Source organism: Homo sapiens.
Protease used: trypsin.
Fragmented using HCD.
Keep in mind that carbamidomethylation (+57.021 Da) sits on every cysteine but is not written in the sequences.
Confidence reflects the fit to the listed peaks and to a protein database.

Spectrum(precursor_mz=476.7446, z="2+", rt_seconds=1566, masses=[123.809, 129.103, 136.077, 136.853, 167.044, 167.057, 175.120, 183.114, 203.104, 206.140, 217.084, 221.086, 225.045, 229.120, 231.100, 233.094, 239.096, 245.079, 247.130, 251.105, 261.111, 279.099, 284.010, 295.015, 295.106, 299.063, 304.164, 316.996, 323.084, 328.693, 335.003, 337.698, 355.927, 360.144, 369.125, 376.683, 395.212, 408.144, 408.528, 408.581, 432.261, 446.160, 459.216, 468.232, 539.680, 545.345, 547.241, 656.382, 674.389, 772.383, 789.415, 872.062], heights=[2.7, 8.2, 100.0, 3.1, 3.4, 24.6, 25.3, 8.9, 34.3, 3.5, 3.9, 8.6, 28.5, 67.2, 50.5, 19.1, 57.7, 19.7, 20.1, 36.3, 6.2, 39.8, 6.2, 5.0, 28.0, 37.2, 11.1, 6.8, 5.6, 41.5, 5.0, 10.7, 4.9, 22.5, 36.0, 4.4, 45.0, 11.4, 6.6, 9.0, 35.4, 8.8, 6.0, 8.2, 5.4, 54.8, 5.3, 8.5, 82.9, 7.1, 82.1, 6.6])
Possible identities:
* YDELKER (confident)
Mods: none
Chemical formula: C41H65N11O15
Explained intensity: 53%
Backbone bonds with an ion: 6 of 6
From protein: Centromere protein U (CENPU, Q71F23)
Residues: 341-347
Organism: Homo sapiens
Measured neutral mass: 951.475 Da
Residues the ladder does not order: none
Explained peaks: 175.120: y1 | 304.164: y2 | 432.261: y3 | 545.345: y4 | 674.389: y5 | 337.698: y5(2+) | 789.415: y6 | 395.212: y6(2+) | 279.099: b2 | 408.144: b3 | 656.382: y5-H2O | 328.693: y5-H2O(2+) | 772.383: y6-NH3 | 251.105: a2 | 468.232: precursor-NH3(2+) | 217.084: DE-CO internal | 245.079: DE internal | 136.077: immonium Y